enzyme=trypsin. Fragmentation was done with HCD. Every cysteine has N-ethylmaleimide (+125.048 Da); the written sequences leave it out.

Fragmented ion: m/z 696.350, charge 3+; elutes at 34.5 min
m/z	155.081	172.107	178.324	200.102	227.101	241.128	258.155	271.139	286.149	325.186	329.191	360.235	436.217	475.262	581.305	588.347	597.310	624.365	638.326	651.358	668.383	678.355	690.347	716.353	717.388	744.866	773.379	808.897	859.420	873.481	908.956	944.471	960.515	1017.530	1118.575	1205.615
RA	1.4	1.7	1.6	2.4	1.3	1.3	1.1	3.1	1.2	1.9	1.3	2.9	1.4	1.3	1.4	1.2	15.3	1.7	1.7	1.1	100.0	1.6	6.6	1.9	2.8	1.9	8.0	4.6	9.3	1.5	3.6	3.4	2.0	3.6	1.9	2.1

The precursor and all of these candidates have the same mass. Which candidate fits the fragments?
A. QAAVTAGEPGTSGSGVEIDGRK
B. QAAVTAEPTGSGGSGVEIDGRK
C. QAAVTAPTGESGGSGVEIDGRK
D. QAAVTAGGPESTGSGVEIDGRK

Choice D, QAAVTAGGPESTGSGVEIDGRK. Per candidate, the matched b and y ions number 16 for A, 15 for B, 15 for C and 18 for D.

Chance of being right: 0.99
Peak annotations: y18++ (859.420), y16++ (773.379), parent-H2O+++ (690.347), y17++ (808.897), y10 (1017.530), y19++ (908.956), y20++ (944.471), b3 (271.139), y3 (360.235), y6 (717.388), b2 (200.102), y12 (1205.615), y9 (960.515), y15++ (744.866), y14++ (716.353), y11 (1118.575), a2 (172.107), b8-H2O (638.326), y8 (873.481), b7-H2O (581.305), y4 (475.262), y5 (588.347)